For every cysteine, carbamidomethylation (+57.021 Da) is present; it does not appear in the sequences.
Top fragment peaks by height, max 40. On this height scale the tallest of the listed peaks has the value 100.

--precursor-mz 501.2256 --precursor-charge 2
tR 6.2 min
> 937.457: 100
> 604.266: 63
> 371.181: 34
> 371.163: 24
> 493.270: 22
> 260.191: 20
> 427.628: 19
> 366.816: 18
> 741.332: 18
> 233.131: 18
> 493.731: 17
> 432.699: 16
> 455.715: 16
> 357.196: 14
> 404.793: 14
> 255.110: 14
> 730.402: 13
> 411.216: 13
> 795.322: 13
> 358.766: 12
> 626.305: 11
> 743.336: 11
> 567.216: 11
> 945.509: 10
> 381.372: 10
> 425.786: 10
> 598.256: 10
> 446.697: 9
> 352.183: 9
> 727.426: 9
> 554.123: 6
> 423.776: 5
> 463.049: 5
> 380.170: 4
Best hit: M(+15.99)LHEANDR
Est. probability: 90%
PTMs: oxidation on M1
Molecular formula: C39H64N14O15S
Precursor error: -3.0 ppm
Intensity explained: 25%
Backbone bonds with an ion: 3 of 7
From protein: TetR-family transcriptional regulator (CCNA_02161, A0A0H3C9Q1)
Precursor neutral mass: 1000.437 Da
Residues whose order the peaks leave open: M1-L2, E4-A5, N6-R8
Fragment ions: a2 at 233.131, b4-H2O^2+ at 255.110, y6^2+ at 371.163, b3-H2O at 380.170, b5 at 598.256, y5 at 604.266, y6 at 741.332

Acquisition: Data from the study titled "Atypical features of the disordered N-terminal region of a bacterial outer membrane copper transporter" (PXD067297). Biological source: Caulobacter vibrioides NA1000. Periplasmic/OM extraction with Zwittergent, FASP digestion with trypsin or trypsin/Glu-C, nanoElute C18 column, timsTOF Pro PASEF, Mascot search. Recorded for this sample: strain: NA1000; medium: PYE. Protein cleavage by trypsin. MS/MS acquired on timsTOF Pro.